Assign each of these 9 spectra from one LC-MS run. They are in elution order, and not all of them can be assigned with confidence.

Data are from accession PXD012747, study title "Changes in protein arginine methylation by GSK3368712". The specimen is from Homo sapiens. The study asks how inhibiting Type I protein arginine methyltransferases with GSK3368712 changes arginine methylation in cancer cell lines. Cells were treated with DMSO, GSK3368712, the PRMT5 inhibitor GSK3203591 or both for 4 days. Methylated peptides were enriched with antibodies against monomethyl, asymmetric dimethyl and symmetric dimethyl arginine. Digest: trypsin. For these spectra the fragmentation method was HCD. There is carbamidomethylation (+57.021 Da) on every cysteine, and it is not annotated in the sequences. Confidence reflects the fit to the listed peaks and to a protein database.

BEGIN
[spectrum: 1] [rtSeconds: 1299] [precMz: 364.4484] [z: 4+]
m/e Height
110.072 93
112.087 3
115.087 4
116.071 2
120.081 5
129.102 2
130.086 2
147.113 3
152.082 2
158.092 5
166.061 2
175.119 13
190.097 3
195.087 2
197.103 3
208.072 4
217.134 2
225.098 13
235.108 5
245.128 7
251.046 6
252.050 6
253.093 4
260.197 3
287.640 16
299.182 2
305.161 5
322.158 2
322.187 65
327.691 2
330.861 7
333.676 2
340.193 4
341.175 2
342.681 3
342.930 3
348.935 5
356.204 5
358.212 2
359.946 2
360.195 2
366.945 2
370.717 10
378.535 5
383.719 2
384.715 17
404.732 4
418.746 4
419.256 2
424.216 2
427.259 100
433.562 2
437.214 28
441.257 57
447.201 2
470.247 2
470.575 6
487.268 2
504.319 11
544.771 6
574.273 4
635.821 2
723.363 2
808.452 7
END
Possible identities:
1. R(+28.03)GGGGGR(+28.03)GGLHDFR, 0.85
2. something else, 0.15
Elemental formula: C61H99N25O17; Precursor mass error: -0.4 ppm; Explained intensity: 59%; Cleavages seen: 10 of 13; Organism: Homo sapiens; Precursor neutral mass: 1453.764 Da; Order not fixed by the main ion series: none
Explained peaks:
* 110.07 = imm. H
* 322.19 = y2
* 441.26 = b10 2+
* 437.21 = y3
* 384.72 = b9 2+
* 287.64 = y4 2+
* 225.10 = int. HD-CO
* 175.12 = y1
* 120.08 = imm. F
* 378.54 = b12 3+
* 305.16 = y2-NH3
* 158.09 = y1-NH3
* 356.20 = b4
* 574.27 = y4
* 340.19 = b11 3+
* 253.09 = int. HD
* 112.09 = imm. R-NH3
* 359.95 = parent-H2O 4+
* 470.25 = b6
* 327.69 = b7 2+
* 635.82 = y13 2+
* 299.18 = b3
* 360.20 = parent-NH3 4+
* 424.22 = y13 3+

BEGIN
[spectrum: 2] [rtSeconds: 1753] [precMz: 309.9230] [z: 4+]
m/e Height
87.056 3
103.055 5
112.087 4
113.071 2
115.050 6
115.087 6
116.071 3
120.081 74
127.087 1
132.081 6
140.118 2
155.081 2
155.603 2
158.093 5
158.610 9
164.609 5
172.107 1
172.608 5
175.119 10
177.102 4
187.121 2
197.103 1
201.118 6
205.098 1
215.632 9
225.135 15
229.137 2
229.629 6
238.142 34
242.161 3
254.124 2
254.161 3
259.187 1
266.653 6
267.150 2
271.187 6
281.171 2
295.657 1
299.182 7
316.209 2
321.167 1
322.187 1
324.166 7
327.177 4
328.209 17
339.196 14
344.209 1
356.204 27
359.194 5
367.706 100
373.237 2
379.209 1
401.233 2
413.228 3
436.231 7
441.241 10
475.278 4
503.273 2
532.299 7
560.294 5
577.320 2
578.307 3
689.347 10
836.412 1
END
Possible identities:
1. GR(+28.03)GGFGGR(+28.03)GGFR, 0.90
Elemental formula: C54H85N21O13; Precursor mass error: -0.5 ppm; Explained intensity: 68%; Cleavages seen: 9 of 11; Organism: Homo sapiens; Precursor neutral mass: 1235.663 Da; Order not fixed by the main ion series: G1-R2, G7-R8
Explained peaks:
* 367.71 = y7 2+
* 120.08 = imm. F
* 356.20 = b4
* 328.21 = a4
* 225.14 = b2-NH3
* 339.20 = y6 2+
* 175.12 = y1
* 441.24 = y8 2+
* 299.18 = b3
* 532.30 = a6
* 436.23 = y4
* 115.05 = int. GG
* 271.19 = a3
* 560.29 = b6
* 158.09 = y1-NH3
* 359.19 = y7-NH3 2+
* 177.10 = int. GF-CO
* 475.28 = a5
* 112.09 = imm. R-NH3
* 87.06 = int. GG-CO
* 242.16 = b2
* 281.17 = b3-H2O
* 503.27 = b5
* 113.07 = b2-NH3 2+
* 379.21 = y3
* 322.19 = y2
* 205.10 = int. GF

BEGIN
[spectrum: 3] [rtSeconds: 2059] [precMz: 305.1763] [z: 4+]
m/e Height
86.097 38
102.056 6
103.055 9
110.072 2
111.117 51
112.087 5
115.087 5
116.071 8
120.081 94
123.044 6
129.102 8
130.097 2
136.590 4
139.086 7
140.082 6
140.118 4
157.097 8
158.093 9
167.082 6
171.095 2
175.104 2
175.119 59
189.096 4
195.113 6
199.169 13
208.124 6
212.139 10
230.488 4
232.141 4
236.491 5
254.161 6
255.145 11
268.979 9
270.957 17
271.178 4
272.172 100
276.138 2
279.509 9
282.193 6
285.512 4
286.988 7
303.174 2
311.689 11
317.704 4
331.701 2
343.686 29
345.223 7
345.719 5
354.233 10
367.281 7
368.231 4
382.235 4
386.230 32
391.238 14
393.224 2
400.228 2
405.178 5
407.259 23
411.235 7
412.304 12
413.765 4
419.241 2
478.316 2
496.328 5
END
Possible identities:
1. M(+15.99)KEPR(+28.03)IFPR, 0.85
2. something else, 0.15
Elemental formula: C55H92N16O13S; Precursor mass error: +0.9 ppm; Explained intensity: 55%; Cleavages seen: 6 of 8; Organism: Homo sapiens; Precursor neutral mass: 1216.676 Da; Order not fixed by the main ion series: M1-K2, P4-R5
Explained peaks:
* 272.17 = y2
* 120.08 = imm. F
* 175.12 = y1
* 86.10 = imm. L/I
* 343.69 = b5 2+
* 407.26 = y6 2+
* 255.15 = y2-NH3
* 212.14 = b2-CH4SO
* 158.09 = y1-NH3
* 411.24 = int. EPR(+28.03)
* 102.06 = imm. E
* 282.19 = int. PR(+28.03)
* 254.16 = y2-H2O
* 112.09 = imm. R-NH3
* 405.18 = b3
* 136.59 = y2 2+
* 419.24 = y3
* 393.22 = int. EPR(+28.03)-H2O
* 276.14 = b2
* 400.23 = b6 2+

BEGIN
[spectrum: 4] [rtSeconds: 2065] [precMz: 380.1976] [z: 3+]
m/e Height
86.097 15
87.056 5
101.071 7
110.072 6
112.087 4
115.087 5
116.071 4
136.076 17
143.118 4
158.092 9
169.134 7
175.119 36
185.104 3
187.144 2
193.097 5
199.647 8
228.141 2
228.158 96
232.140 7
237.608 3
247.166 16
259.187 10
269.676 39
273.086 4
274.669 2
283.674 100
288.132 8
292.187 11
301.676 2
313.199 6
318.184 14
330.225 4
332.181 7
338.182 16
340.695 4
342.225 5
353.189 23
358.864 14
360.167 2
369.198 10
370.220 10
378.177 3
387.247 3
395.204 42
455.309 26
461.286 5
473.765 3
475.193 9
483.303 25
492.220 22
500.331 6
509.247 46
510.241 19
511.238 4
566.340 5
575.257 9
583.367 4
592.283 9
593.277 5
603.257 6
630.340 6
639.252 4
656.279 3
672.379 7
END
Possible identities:
1. GAR(+28.03)GLM(+15.99)NGYR, 0.85
2. something else, 0.15
Elemental formula: C47H79N17O14S; Precursor mass error: -0.3 ppm; Explained intensity: 43%; Cleavages seen: 7 of 9; Organism: Homo sapiens; Precursor neutral mass: 1137.571 Da; Order not fixed by the main ion series: G1-R3
Explained peaks:
* 509.25 = y4
* 395.20 = y3
* 175.12 = y1
* 455.31 = a5
* 483.30 = b5
* 353.19 = b4-NH3
* 492.22 = y4-NH3
* 136.08 = imm. Y
* 338.18 = y2
* 86.10 = imm. L/I
* 358.86 = parent-CH4SO 3+
* 370.22 = b4
* 158.09 = y1-NH3
* 592.28 = y5-CH4SO
* 101.07 = a2
* 313.20 = b3
* 630.34 = b6
* 87.06 = imm. N
* 342.23 = a4
* 566.34 = b6-CH4SO
* 112.09 = imm. R-NH3
* 639.25 = y5-NH3
* 656.28 = y5
* 378.18 = y3-NH3

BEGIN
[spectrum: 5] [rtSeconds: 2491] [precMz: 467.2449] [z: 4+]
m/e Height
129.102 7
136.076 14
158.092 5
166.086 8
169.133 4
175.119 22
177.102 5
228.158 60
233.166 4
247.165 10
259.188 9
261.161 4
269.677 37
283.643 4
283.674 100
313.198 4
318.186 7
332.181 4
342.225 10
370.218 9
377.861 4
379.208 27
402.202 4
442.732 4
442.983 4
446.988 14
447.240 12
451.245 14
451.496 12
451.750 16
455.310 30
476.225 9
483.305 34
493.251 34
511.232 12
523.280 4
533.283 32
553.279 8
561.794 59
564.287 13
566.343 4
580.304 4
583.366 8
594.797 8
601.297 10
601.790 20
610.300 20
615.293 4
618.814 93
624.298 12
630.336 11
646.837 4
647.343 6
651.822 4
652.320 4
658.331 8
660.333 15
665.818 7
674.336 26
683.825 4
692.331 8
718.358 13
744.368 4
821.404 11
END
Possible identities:
1. GAR(+28.03)GLM(+15.99)NGYR(+28.03)GPANGFR, 0.85
2. something else, 0.15
Elemental formula: C80H128N28O22S; Precursor mass error: +1.4 ppm; Explained intensity: 54%; Cleavages seen: 12 of 16; Organism: Homo sapiens; Precursor neutral mass: 1864.950 Da; Order not fixed by the main ion series: G1-R3, G11-P12, G15-F16
Explained peaks:
* 618.81 = y11 2+
* 561.79 = y10 2+
* 483.31 = b5
* 493.25 = y4
* 533.28 = y9 2+
* 455.31 = a5
* 379.21 = y3
* 175.12 = y1
* 610.30 = y11-NH3 2+
* 451.75 = y8 2+
* 660.33 = y12-CH4SO 2+
* 136.08 = imm. Y
* 451.25 = parent-CH4SO 4+
* 564.29 = y5
* 718.36 = y7
* 451.50 = parent-CH4SO 4+ isotope
* 630.34 = b6
* 342.23 = a4
* 370.22 = b4
* 476.23 = y4-NH3
* 692.33 = y12 2+
* 594.80 = b11-NH3 2+
* 553.28 = y10-NH3 2+
* 177.10 = b4-NH3 2+
* 158.09 = y1-NH3
* 683.83 = y12-NH3 2+
* 566.34 = b6-CH4SO
* 313.20 = b3

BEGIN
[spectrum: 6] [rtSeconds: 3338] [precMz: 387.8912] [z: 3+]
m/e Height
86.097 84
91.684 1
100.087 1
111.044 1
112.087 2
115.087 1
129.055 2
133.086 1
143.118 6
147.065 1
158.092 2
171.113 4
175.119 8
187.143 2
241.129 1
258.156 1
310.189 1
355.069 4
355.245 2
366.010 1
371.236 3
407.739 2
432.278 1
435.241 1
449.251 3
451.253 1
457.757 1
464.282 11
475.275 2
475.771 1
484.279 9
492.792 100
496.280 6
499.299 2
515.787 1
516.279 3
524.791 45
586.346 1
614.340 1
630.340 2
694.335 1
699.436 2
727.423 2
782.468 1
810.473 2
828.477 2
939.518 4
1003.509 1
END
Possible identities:
1. IGLR(+28.03)MQLM(+15.99)R, 0.85
2. something else, 0.15
Elemental formula: C49H92N16O12S2; Precursor mass error: -0.4 ppm; Explained intensity: 83%; Cleavages seen: 5 of 8; Organism: Homo sapiens; Precursor neutral mass: 1160.652 Da; Order not fixed by the main ion series: L3-R4, M5-Q6, L7-M8
Explained peaks:
* 492.79 = y8-CH4SO 2+
* 86.10 = imm. L/I
* 524.79 = y8 2+
* 464.28 = y7-CH4SO 2+
* 175.12 = y1
* 143.12 = a2
* 496.28 = y7 2+
* 171.11 = b2
* 516.28 = y8-NH3 2+
* 630.34 = y5-CH4SO
* 727.42 = b6
* 699.44 = a6
* 355.25 = int. GLR(+28.03)
* 158.09 = y1-NH3
* 112.09 = imm. R-NH3
* 499.30 = y4-CH4SO
* 258.16 = y2-CH4SO
* 435.24 = y3
* 694.34 = y5

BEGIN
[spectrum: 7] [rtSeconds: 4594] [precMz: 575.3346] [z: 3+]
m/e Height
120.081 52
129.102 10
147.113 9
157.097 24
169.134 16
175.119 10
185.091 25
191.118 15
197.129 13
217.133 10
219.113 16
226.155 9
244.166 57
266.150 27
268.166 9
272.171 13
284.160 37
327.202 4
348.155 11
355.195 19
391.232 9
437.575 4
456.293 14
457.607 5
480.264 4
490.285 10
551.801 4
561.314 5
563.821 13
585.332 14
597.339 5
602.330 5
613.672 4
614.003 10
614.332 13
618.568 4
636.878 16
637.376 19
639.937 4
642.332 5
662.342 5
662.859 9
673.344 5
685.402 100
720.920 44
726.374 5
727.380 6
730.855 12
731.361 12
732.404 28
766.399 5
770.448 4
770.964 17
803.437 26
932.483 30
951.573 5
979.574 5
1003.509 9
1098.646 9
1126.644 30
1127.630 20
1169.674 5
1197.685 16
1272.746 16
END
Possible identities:
1. SPVAPPLGPR(+28.03)YAVFPK, 0.35
2. something else, 0.65
Precursor neutral mass: 1722.982 Da
Explained peaks:
* 685.40 = y12 2+
* 244.17 = y2
* 120.08 = imm. F
* 720.92 = y13 2+
* 284.16 = b3
* 732.40 = b14-NH3 2+
* 266.15 = b3-H2O
* 185.09 = b2
* 157.10 = a2
* 637.38 = y11 2+ isotope
* 355.20 = b4
* 636.88 = y11 2+
* 169.13 = int. PV-CO
* 1272.75 = y11
* 197.13 = int. PV
* 129.10 = y1-H2O
* 226.16 = y2-H2O
* 147.11 = y1
* 268.17 = int. PVA
* 391.23 = y3
* 327.20 = a4
* 770.45 = y14 2+

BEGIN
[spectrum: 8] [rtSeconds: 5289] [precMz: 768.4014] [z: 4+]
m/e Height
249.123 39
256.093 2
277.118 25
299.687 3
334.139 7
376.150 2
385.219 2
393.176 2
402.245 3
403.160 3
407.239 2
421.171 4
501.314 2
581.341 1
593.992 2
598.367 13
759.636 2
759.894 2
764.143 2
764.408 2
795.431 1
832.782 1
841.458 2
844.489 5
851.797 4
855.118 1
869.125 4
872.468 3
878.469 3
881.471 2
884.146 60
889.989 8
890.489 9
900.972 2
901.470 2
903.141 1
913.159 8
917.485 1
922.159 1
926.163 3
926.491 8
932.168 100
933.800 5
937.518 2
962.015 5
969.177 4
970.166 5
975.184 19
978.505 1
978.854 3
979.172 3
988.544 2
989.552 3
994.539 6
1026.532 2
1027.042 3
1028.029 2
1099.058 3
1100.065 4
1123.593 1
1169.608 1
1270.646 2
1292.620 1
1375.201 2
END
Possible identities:
1. FEGSPGLR(+28.03)FEGSPGGLR(+28.03)FEGPGGQPVGGLR, 0.85
2. something else, 0.15
Elemental formula: C138H212N40O40; Precursor mass error: -0.6 ppm; Explained intensity: 82%; Cleavages seen: 18 of 29; Organism: Homo sapiens; Precursor neutral mass: 3069.576 Da; Order not fixed by the main ion series: L7-R8, G11-S12, G14-R17, P21-Q24, G27-R30
Explained peaks:
* 932.17 = y28 3+
* 884.15 = y26 3+
* 249.12 = a2
* 277.12 = b2
* 975.18 = y29 3+
* 598.37 = y6
* 890.49 = y18 2+ isotope
* 913.16 = y27 3+
* 889.99 = y18 2+
* 334.14 = b3
* 994.54 = y11
* 962.02 = y20 2+
* 421.17 = b4
* 1100.07 = y22 2+
* 851.80 = y25 3+
* 402.25 = y4
* 872.47 = b8
* 1027.04 = y21 2+ isotope
* 299.69 = y6 2+
* 403.16 = b4-H2O
* 937.52 = y10
* 901.47 = b17 2+ isotope
* 1270.65 = y13
* 393.18 = a4
* 841.46 = y17 2+
* 764.14 = parent-NH3 4+
* 385.22 = y4-NH3
* 900.97 = b17 2+
* 501.31 = y5
* 1026.53 = y21 2+
* 881.47 = y18-NH3 2+
* 1292.62 = b12
* 1123.59 = y12
* 832.78 = y24 3+
* 581.34 = y6-NH3

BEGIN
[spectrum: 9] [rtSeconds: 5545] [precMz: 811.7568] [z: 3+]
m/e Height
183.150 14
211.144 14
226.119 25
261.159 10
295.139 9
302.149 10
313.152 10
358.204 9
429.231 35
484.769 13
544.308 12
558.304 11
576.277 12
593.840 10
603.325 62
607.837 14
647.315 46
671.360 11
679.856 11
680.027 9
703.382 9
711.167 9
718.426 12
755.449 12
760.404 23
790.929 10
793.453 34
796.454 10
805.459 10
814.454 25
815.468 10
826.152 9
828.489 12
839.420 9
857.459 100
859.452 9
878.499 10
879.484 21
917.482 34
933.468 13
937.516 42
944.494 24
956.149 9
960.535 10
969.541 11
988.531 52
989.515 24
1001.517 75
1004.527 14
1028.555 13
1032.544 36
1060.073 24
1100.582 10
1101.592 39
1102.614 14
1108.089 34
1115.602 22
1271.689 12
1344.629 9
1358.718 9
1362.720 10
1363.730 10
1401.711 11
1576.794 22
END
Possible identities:
1. MSPSQFAR(+28.03)VPGFVGSPLAAM(+15.99)NPK, 0.85
2. something else, 0.15
Elemental formula: C109H173N29O30S2; Precursor mass error: +5.8 ppm; Explained intensity: 45%; Cleavages seen: 12 of 22; Organism: Homo sapiens; Precursor neutral mass: 2432.249 Da; Order not fixed by the main ion series: M1-S2, P3-F6, A7-R8, P10-F12, A19-M20, N21-K23
Explained peaks:
* 857.46 = y8
* 1001.52 = y10
* 647.32 = y6
* 937.52 = y10-CH4SO
* 1032.54 = b9
* 429.23 = y8 2+
* 793.45 = y8-CH4SO
* 1108.09 = y21 2+
* 944.49 = y9
* 760.40 = y7
* 1576.79 = b15
* 933.47 = b8
* 576.28 = y5
* 1401.71 = y14
* 313.15 = int. PSQ
* 302.15 = int. PGF
* 1100.58 = y11
* 878.50 = y17 2+
* 295.14 = int. PSQ-H2O
* 358.20 = y3